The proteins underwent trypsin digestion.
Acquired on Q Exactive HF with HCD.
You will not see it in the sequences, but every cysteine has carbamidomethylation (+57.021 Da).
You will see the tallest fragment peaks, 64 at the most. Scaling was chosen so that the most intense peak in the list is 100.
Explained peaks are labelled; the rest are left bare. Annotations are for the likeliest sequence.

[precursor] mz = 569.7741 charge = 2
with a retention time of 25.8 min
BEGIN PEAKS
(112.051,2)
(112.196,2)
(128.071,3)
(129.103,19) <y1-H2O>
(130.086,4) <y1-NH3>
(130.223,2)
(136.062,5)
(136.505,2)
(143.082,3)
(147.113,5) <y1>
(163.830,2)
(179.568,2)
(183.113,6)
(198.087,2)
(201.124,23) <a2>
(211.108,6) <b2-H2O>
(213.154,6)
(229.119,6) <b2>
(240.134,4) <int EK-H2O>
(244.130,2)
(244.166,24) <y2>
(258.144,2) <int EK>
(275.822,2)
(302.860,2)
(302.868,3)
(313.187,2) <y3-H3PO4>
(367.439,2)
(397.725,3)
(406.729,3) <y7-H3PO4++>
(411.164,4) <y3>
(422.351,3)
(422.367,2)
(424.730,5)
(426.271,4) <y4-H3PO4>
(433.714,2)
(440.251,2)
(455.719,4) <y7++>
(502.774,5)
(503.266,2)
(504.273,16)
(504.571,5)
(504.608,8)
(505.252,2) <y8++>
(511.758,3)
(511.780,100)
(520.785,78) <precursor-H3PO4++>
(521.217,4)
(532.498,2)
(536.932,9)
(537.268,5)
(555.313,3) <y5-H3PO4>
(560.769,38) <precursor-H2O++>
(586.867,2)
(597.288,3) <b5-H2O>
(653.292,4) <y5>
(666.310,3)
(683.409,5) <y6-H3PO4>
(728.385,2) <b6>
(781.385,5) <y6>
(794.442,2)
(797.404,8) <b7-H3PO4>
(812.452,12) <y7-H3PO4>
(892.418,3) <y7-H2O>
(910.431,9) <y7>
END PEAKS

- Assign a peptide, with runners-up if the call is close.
  EVEKELS(+79.97)PK
Certainty: secure, 99%
Other possibilities: none in contention

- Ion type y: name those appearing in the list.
  y1, y2, y3, y5, y6, y7 and y8.

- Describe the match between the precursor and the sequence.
  Compared with the calculated m/z (569.7732), the error amounts to +1.6 ppm.

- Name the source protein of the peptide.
  Clavesin-2 (CLVS2, Q5SYC1), residues 287 to 295.